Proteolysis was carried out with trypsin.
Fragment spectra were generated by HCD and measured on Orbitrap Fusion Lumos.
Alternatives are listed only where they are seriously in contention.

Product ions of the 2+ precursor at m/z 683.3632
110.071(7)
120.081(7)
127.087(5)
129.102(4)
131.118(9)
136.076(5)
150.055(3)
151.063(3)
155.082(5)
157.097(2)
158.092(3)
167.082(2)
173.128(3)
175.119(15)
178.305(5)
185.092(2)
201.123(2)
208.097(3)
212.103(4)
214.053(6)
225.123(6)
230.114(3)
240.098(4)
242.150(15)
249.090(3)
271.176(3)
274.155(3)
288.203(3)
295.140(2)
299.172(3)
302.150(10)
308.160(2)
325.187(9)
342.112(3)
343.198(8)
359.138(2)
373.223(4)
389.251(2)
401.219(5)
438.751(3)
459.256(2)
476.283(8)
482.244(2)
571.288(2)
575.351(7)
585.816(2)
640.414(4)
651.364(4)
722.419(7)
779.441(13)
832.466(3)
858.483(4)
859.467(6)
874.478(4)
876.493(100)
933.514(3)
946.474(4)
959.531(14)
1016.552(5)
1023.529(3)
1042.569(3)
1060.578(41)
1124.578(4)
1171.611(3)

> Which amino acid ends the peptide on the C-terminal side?
R, that is, arginine.

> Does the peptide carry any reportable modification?
Modified: yes (oxidation on M4).

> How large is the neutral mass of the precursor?
The m/z less the proton mass (1.00728), all multiplied by 2, is 1364.712 Da.

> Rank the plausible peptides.
IQTM[Oxidation]PGFVSTLR - 0.99

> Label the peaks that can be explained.
imm F (120.081), internal PG-CO (127.087), internal PG (155.082), y1-NH3 (158.092), y1 (175.119), internal QT-H2O (212.103), b2-NH3 (225.123), internal QT (230.114), b2 (242.150), internal TM[Oxidation] (249.090), y2-NH3 (271.176), y2 (288.203), internal PGF (302.150), b3-H2O (325.187), b3 (343.198), y3 (389.251), internal PGFV (401.219), y8²⁺ (438.751), y4-NH3 (459.256), y4 (476.283), y5 (575.351), parent-CH4SO²⁺ (651.364), y6 (722.419), y7 (779.441), y8-H2O (858.483), y8-NH3 (859.467), y8 (876.493), y9-CH4SO (959.531), y9 (1023.529), y10-CH4SO (1060.578), y10 (1124.578)

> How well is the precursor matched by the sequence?
The mass error is -0.3 ppm, as the calculated m/z is 683.3634.